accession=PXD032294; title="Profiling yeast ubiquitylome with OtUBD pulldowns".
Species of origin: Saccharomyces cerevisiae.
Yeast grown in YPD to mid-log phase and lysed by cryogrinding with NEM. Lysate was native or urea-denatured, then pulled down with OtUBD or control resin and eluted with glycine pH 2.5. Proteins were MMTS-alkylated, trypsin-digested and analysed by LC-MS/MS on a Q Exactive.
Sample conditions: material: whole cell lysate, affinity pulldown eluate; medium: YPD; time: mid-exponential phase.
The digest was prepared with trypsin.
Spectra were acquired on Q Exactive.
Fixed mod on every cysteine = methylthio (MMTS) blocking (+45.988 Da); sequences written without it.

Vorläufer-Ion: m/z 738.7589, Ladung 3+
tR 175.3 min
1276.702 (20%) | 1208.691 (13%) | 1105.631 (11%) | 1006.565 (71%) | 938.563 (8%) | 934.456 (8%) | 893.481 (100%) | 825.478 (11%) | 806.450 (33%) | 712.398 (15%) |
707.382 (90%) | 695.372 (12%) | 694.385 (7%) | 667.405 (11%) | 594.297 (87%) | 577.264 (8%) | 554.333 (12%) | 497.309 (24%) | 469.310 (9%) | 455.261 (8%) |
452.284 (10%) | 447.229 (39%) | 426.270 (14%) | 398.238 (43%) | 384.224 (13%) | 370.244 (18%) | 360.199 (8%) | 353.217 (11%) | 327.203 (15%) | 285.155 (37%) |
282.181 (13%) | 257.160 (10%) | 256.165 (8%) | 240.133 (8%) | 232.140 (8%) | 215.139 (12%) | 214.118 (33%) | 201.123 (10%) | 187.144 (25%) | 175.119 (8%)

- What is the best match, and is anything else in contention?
  AAAALVGLSALGNVLSVIFSQGR
Conf.: 0.99

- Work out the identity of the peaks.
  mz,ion
175.119,y1
201.123,LS internal
214.118,b3
232.140,y2
256.165,AAL internal
257.160,a4
285.155,b4
327.203,NVL internal
360.199,y3
370.244,a5
384.224,LGNV internal
398.238,b5
447.229,y4
469.310,a6
497.309,b6
554.333,b7
594.297,y5
667.405,b8
707.382,y6
806.450,y7
825.478,b10
893.481,y8
938.563,b11
1006.565,y9
1105.631,y10
1208.691,b14
1276.702,y12

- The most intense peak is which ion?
  It is y8 at m/z 893.481: the last 8 residues (SVIFSQGR), charge 1+.

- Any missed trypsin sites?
  No missed cleavages.